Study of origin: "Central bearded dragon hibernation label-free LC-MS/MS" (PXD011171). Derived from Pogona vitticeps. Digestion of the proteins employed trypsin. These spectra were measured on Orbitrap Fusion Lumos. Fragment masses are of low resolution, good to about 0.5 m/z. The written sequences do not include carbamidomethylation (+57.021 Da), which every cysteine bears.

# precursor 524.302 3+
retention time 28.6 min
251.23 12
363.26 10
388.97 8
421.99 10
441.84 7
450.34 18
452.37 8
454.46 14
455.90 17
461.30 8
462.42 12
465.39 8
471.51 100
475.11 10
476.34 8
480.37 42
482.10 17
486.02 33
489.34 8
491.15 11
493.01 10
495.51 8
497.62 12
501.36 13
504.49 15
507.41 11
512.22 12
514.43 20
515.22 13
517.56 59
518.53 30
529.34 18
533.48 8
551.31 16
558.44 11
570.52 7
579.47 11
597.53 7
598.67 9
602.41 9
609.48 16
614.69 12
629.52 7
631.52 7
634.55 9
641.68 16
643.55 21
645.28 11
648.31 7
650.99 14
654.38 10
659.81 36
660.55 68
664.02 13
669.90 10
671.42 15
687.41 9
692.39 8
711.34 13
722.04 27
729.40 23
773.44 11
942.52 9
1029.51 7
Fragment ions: 471.51 y9(2+), 507.41 b10(2+), 558.44 y5, 570.52 y11-H2O(2+), 579.47 y11(2+), 614.69 y12(2+), 629.52 b6, 671.42 y13(2+), 687.41 y6, 722.04 y14(2+), 942.52 y9, 1029.51 y10
What it could be:
* KTLAKSPSAEASRPK - 99%
Monoisotopic mass: 1569.8839 Da
Intensity explained: 22%
Protein: Microtubule-associated protein (LOC110082539, A0ABM5GME4)
Order not fixed by the main ion series: P7-A9, A11-K15